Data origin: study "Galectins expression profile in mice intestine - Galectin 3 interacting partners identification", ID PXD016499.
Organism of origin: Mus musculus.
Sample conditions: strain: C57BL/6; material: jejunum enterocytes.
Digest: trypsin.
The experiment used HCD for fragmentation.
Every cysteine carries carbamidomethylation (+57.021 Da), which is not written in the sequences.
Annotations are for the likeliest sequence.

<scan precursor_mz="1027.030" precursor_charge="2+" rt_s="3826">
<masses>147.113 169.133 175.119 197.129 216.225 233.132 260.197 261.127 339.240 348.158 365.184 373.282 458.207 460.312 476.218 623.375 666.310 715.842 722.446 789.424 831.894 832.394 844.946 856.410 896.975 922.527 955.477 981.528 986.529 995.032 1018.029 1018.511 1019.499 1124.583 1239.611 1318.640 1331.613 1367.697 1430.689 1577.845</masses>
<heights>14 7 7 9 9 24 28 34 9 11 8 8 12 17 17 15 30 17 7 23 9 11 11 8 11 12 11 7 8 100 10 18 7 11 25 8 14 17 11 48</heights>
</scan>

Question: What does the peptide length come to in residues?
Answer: The peptide has 18 residues.

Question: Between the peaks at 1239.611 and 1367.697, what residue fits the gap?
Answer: Subtraction gives 128.086, which matches the residue mass of lysine (K) (128.095).

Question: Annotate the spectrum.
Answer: 147.113 y(1)+ +K | 260.197 y(2)+ +I | 373.282 y(3)+ +I | 460.312 y(4)+ +S | 623.375 y(5)+ +Y | 722.446 y(6)+ +V | 922.527 y(8)+ +AE | 1124.583 y(10)+ +SD | 1239.611 y(11)+ +D | 1367.697 y(12)+ +K | 1577.845 y(14)+ +PL | 789.424 y(14)++ | 896.975 y(16)++ +SQ | 261.127 b(2)+ +M[Oxidation]L | 348.158 b(3)+ +S | 476.218 b(4)+ +Q | 1331.613 b(12)+ | 666.310 b(12)++ | 1430.689 b(13)+ +V | 715.842 b(13)++ | 844.946 y(15)-NH3++ | 197.129 b(2)-CH4SO+ | 458.207 b(4)-H2O+ | 831.894 b(15)-H2O++ | 233.132 a(2)+ | 995.032 parent-CH4SO++ | 1018.029 parent-H2O++ | 1018.511 parent-NH3++ | 339.240 internal PLK | 832.394 b(15)-H2O++ 13C

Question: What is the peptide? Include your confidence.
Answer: M[Oxidation]LSQPLKDSDAEVYSIIK
Confidence in the match: 99%
Also possible: n/a

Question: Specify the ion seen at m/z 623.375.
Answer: m/z 623.375: y(5)+, the last 5 residues (YSIIK), charge 1+.